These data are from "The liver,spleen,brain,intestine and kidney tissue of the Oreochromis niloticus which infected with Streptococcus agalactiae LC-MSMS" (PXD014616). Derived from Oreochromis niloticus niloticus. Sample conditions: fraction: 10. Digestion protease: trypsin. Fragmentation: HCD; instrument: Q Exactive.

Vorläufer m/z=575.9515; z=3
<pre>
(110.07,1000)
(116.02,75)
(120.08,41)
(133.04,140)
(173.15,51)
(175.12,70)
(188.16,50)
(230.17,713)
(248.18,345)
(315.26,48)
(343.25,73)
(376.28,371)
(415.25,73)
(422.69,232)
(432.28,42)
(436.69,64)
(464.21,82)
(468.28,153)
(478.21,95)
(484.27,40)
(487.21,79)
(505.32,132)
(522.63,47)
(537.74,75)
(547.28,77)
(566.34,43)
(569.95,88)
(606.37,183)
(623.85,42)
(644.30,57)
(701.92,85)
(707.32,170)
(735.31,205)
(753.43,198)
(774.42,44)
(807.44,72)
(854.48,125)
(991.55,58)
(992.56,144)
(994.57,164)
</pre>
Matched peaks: 376.28: y1, 505.32: y2, 606.37: y3, 753.43: y4, 854.48: y5, 415.25: b3, 735.31: b5, 436.69: b6(2+), 487.21: b7(2+), 478.21: b7-H2O(2+), 707.32: a5, 569.95: precursor-H2O(3+), 110.07: immonium H, 120.08: immonium F, 133.04: immonium C(cam), 230.17: whole tag
Candidate: [TMT6plex]-AGGC[Carbamidomethyl]C[Carbamidomethyl]HTFTEK[TMT6plex] (almost certain)
Mods: a TMT 6/10/11-plex tag on the N-terminus, carbamidomethylation on C4, carbamidomethylation on C5 and a TMT 6/10/11-plex tag on K11; Calculated monoisotopic mass: 1724.8380 Da; Precursor mass error: -3.1 ppm; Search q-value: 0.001; From protein: All-trans-retinol 13,14-reductase (RETSAT, A0A669E9Z1); Species: Oreochromis niloticus; Neutral mass: 1724.833 Da